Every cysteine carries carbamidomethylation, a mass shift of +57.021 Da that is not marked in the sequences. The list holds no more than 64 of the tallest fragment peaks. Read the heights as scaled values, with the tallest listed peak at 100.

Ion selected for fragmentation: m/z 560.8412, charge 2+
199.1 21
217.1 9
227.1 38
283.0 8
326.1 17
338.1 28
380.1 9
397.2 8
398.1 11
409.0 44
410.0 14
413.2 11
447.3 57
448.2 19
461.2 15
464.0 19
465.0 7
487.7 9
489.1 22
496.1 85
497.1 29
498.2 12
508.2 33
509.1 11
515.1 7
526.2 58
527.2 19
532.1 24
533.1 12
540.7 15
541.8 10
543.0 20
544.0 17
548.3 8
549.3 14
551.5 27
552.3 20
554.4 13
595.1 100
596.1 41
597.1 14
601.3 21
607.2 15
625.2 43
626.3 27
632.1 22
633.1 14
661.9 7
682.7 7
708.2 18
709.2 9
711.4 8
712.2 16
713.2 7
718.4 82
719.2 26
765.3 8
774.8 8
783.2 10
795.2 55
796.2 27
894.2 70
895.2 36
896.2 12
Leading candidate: LLVSLVSAYR (almost certain)
Mods: none
Chemical formula: C52H89N13O14
Calculated monoisotopic mass: 1119.6652 Da
Precursor mass error: +2.4 ppm
Bonds covered: 7 of 9
Ion assignments: y5 (595.1) | y4 (496.1) | y8 (894.2) | b5 (526.2) | y7 (795.2) | y3 (409.0) | b6 (625.2) | y5 13C (596.1) | b2 (227.1) | y8 13C (895.2) | b5-H2O (508.2) | y4 13C (497.1) | y2 (338.1) | y7 13C (796.2) | b5 13C (527.2) | y6 (708.2) | b3 (326.1) | b7 (712.2) | b6-H2O (607.2) | y3 13C (410.0) | b5-H2O 13C (509.1) | y7++ (398.1) | b4 (413.2) | b8 (783.2) | y6 13C (709.2) | b8-H2O (765.3) | b7 13C (713.2)

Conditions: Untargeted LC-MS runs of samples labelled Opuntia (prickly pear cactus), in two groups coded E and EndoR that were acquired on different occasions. Cleaved with trypsin. Fragment ions were generated by CID. Fragment tolerance: 0.5 m/z.